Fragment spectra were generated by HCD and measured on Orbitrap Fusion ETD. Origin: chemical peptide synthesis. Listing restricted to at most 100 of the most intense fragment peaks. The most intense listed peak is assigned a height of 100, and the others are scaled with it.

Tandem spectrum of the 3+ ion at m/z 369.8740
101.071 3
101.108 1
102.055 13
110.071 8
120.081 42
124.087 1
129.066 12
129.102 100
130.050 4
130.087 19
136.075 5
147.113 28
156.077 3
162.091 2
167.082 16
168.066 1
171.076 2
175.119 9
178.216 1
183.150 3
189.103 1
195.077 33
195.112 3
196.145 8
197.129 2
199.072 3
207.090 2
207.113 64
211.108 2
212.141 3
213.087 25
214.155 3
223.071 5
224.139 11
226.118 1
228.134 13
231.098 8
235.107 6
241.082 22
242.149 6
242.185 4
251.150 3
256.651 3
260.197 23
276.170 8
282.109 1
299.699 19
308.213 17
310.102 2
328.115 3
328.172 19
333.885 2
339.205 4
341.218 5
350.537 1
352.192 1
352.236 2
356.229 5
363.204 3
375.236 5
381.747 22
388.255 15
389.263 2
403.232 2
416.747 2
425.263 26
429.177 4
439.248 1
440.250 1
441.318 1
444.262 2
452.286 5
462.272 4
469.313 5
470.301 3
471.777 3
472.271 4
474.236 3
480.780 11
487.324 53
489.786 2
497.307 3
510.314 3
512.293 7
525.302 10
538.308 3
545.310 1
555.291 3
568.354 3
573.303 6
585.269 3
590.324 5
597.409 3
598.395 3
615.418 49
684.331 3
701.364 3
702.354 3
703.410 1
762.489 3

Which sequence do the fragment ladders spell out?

Neutral precursor mass: 1106.600 Da, from m/z 369.8740 at charge 3+.

The y ions, taken from the C-terminus, build up from water plus a proton (19.018):
y1 147.113: +128.095 = K
y2 260.197: +113.084 = L/I
y3 388.255: +128.058 = Q
y4 487.324: +99.069 = V
y5 615.418: +128.094 = K
y6 762.489: +147.071 = F
The whole peptide (MH+) lies 345.12 above the last y ion, matching a stretch of undetermined residues

What the steps support is [345.12 Da]FKVQLK; they leave the rest open. I and L are not distinguished.

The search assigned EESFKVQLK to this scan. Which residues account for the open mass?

The gap of 345.12 is EES, calculated 345.117.
Whole peptide: calculated 1106.597 Da, measured 1106.600.

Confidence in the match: 0.99
Interpreted peaks: imm Q at 101.07, imm K at 101.11, a1+ at 102.06, imm F at 120.08, y1-H2O+ at 129.10, y1-NH3+ at 130.09, y1+ at 147.11, internal-SF-CO at 207.11, internal-QL-CO at 214.16, internal-VQ at 228.13, a2+ at 231.10, internal-SF at 235.11, b2-H2O+ at 241.08, internal-QL at 242.15, y2-H2O+ at 242.19, y2+ at 260.20, internal-FK at 276.17, y5-NH3++ at 299.70, y5++ at 308.21, b3-H2O+ at 328.12, internal-VQL at 341.22, internal-KVQ at 356.23, internal-SFK at 363.20, internal-FKV at 375.24, y6++ at 381.75, y3+ at 388.26, y3+ 13C at 389.26, y7-NH3++ at 416.75, y7++ at 425.26, internal-SFKV at 462.27, y4-H2O+ at 469.31, y4-NH3+ at 470.30, y8-H2O++ at 480.78, y4+ at 487.32, y8++ at 489.79, y5-NH3+ at 598.40, y5+ at 615.42, y6+ at 762.49